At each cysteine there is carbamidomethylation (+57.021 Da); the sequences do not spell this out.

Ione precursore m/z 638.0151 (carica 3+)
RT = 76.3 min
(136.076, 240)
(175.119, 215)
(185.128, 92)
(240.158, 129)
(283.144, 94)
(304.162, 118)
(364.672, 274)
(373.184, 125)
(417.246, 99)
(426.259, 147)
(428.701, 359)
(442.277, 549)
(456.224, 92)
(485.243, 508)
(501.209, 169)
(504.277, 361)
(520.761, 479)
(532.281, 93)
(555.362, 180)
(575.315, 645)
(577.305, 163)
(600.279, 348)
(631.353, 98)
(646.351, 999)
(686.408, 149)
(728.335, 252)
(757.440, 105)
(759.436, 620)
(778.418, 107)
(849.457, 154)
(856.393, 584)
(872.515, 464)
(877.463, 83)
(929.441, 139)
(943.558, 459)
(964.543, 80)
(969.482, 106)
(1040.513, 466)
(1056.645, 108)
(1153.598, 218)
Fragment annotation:
y1+ +R	175.119
y2+ +E	304.162
y3+ +L	417.246
y4+ +S	504.277
y5+ +A	575.315
y6+ +A	646.351
y7+ +L	759.436
y8+ +L	872.515
y9+ +A	943.558
y10+ +L	1056.645
b4+	501.209
b5+ +V	600.279
b6+ +Q	728.335
b6++	364.672
b7+ +Q	856.393
b7++	428.701
b8+ +L	969.482
b8++	485.243
b9+ +A	1040.513
b9++	520.761
b10+ +L	1153.598
b10++	577.305
int LA	185.128
immonium Y	136.076
Peptide call: HAEYVQQLALLAASLER
P(correct): 0.99
Other possibilities: none in contention
Molecular formula: C85H138N24O26
Monoisotopic mass: 1911.0214 Da
Cleavages seen: 13 of 16
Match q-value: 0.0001
Measured neutral mass: 1911.023 Da
Order not fixed by the main ion series: H1-Y4

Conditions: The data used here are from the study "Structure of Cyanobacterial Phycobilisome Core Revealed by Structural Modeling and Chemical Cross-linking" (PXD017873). Sample organism: Synechocystis sp. PCC 6803 substr. GT-S. The protease here was trypsin. Instrument for these spectra: Q Exactive HF.